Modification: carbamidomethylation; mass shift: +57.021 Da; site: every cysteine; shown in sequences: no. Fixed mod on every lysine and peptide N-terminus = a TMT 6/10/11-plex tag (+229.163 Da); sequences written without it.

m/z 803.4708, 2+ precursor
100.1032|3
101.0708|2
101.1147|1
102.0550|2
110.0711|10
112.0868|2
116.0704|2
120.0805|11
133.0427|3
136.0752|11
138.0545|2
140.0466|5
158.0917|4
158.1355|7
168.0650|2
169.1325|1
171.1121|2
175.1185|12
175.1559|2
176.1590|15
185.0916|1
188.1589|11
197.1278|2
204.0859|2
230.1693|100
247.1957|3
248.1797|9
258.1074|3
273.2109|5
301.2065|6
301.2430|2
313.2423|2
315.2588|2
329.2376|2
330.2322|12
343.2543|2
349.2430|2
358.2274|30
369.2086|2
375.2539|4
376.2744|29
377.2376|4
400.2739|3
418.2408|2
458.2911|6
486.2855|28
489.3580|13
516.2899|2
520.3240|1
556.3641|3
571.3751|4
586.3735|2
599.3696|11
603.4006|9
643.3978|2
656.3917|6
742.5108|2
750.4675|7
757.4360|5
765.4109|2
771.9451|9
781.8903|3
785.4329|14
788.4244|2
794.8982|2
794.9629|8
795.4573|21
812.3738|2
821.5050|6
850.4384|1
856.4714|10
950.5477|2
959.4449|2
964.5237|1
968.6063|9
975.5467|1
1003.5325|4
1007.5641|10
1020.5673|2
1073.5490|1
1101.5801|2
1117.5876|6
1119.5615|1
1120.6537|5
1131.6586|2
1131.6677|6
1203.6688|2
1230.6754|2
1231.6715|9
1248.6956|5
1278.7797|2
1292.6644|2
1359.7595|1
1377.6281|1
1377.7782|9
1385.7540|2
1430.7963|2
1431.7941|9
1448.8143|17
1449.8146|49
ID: QQLGEAFNLK (99%)
PTMs: only the fixed ones | Elemental formula: C67[13C]8H122N16[15N]2O20 | Monoisotopic mass: 1604.9292 Da | Cleavages seen: 9 of 9 | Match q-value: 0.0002
Peak identities: y1 376.2744, y2 489.3580, y3 603.4006, y4 750.4675, y5 821.5050, y6 950.5477, y7 1007.5641, y8 1120.6537, b1 358.2274, b2 486.2855, b3 599.3696, b4 656.3917, b5 785.4329, b6 856.4714, b7 1003.5325, b8 1117.5876, y3-NH3 586.3735, a1 330.2322, a2 458.2911, a3 571.3751, a5 757.4360, a7 975.5467, parent-NH3^2 794.9629, GEA internal 258.1074, Q immonium 101.0708, E immonium 102.0550, F immonium 120.0805, cleaved tag 230.1693

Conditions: The sample analysed here came from Nematostella vectensis. Recorded for this sample: material: decellularized mesoglea (extracellular matrix). enzyme=trypsin. MS used: Q Exactive.